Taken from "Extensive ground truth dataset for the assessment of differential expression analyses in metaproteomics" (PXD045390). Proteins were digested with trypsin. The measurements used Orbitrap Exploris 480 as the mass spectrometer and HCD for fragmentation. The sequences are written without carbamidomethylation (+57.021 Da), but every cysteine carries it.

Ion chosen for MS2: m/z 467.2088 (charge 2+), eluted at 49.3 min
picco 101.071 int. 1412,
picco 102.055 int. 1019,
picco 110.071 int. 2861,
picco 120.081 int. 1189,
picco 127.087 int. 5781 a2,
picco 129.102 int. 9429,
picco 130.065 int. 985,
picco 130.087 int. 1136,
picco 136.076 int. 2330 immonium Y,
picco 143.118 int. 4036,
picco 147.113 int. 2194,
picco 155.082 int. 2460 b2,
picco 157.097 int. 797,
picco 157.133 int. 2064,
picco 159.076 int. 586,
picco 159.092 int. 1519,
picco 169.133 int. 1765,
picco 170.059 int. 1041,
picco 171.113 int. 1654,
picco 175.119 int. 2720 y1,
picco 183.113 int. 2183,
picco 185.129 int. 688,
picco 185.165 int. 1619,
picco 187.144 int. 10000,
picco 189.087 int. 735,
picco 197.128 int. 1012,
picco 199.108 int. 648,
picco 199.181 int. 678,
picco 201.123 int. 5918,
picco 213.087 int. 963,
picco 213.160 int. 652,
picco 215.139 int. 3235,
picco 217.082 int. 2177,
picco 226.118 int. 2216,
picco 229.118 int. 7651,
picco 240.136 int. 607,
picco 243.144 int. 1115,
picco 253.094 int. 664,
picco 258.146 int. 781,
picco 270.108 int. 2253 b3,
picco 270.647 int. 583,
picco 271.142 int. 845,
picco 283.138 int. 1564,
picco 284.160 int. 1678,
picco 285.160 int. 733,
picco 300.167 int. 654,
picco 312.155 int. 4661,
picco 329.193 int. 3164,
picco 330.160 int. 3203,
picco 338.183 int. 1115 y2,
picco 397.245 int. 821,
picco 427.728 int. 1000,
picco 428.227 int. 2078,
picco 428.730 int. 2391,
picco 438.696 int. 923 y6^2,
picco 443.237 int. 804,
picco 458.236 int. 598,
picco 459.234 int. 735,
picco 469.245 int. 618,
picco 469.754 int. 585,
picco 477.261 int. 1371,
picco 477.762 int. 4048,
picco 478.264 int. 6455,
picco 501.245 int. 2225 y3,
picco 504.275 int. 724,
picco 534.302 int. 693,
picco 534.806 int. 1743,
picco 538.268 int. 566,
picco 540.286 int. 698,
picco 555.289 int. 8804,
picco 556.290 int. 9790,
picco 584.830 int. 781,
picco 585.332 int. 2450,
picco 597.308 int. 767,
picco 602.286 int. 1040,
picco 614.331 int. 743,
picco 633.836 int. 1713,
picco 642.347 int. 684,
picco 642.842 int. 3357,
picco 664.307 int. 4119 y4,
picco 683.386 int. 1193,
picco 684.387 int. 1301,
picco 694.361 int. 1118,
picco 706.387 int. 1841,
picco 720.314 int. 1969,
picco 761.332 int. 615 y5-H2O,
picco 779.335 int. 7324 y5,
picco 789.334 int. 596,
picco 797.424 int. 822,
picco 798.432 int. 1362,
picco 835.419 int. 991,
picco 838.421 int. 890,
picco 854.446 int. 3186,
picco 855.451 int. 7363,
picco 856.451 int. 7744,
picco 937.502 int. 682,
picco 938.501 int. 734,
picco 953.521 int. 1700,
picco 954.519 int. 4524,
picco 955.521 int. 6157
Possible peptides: {"GPDYYYR": "90%"}
Modifications: none | Formula: C44H56N10O13 | Calculated mass: 932.4028 Da | Precursor error: +0.2 ppm | Backbone bonds with an ion: 6 of 6 | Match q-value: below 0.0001 | Observed mass: 932.403 Da | Stretches of unproven order: none
Likely also present: IDTIVGNKPEGPR (3+, m/z 465.92): 229.118 = b2; 329.193 = y3; 458.236 = y4; 555.289 = y5; 683.386 = y6; 797.424 = y7; 854.446 = y8; 953.521 = y9